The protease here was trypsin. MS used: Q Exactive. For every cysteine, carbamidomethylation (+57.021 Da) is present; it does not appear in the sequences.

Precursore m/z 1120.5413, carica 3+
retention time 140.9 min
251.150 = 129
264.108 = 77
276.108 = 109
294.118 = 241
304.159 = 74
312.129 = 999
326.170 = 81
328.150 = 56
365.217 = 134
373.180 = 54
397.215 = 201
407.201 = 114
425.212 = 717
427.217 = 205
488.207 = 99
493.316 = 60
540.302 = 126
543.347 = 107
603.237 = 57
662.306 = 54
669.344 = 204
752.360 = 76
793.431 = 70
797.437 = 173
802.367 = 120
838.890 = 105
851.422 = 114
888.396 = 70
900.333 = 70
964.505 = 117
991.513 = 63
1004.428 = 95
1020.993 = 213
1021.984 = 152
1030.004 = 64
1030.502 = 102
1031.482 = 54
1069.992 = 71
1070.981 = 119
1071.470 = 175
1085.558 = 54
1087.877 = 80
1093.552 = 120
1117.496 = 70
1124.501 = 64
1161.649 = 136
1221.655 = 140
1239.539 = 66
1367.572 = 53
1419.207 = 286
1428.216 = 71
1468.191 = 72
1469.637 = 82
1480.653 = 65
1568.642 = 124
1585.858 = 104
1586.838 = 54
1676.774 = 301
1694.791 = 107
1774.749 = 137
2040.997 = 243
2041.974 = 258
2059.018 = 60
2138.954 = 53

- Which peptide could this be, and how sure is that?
  #1 SSHLPTEVIEKPPAVPVSFEISDAKDDS[Phospho]ER	high

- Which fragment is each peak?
  251.15: int. HL, 294.12: b3-H2O, 304.16: y2, 312.13: b3, 328.15: int. PTE, 365.22: int. PPAV, 373.18: y3-H3PO4, 397.22: a4, 407.20: b4-H2O, 425.21: b4, 427.22: int. PTEV, 488.21: y4-H3PO4, 540.30: int. PTEVI, 603.24: y5-H3PO4, 669.34: int. PTEVIE, 752.36: b7, 793.43: b15 2+, 802.37: y7-H3PO4, 838.89: y15-H3PO4 2+, 851.42: b8, 900.33: y7, 964.51: b9, 1004.43: y9-H3PO4, 1020.99: y19-H3PO4 2+, 1069.99: y19 2+, 1087.88: p-H3PO4 3+, 1093.55: b10, 1117.50: y10-H3PO4, 1221.66: b11, 1419.21: y26-H3PO4 2+, 1468.19: y26 2+, 1480.65: y13-H3PO4, 1585.86: b15, 1676.77: y15-H3PO4, 1774.75: y15, 2041.00: y19-H3PO4, 2138.95: y19

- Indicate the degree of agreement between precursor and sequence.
  The expected m/z is 1120.5396, making the error +1.5 ppm.

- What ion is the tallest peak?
  The ion observed at m/z 312.129 is b3. It represents the first 3 residues (SSH), charge 1+.

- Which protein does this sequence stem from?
  Microtubule-associated protein 1B (EGK_16567, G7MU92, Macaca mulatta), residues 1345 to 1374; number of other genes with the same peptide: 1.